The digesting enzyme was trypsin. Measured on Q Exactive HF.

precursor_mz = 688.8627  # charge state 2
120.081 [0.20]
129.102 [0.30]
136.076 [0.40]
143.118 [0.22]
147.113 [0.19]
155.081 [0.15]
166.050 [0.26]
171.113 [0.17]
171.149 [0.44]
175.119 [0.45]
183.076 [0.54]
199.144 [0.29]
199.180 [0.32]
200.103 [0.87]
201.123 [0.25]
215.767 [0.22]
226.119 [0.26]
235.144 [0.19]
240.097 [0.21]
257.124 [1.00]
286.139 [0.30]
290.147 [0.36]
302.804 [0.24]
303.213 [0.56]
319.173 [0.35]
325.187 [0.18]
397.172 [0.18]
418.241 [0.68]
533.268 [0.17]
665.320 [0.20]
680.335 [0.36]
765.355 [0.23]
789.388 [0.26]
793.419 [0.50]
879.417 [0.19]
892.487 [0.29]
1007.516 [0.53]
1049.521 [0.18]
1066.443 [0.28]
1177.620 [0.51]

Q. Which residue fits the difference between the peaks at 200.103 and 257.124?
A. They sit 57.021 apart, and that matches glycine (G) (residue mass 57.021).

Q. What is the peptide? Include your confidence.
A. AQGIDVLFDDRK
Probability correct: 0.99

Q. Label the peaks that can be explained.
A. 120.081 = imm(F), 129.102 = y(1)-H2O+, 143.118 = internal GI-CO, 147.113 = y(1)+, 171.113 = internal GI, 183.076 = b(2)-NH3+, 200.103 = b(2)+, 240.097 = b(3)-NH3+, 257.124 = b(3)+, 286.139 = internal GID, 303.213 = y(2)+, 418.241 = y(3)+, 533.268 = y(4)+, 680.335 = y(5)+, 793.419 = y(6)+, 892.487 = y(7)+, 1007.516 = y(8)+, 1177.620 = y(10)+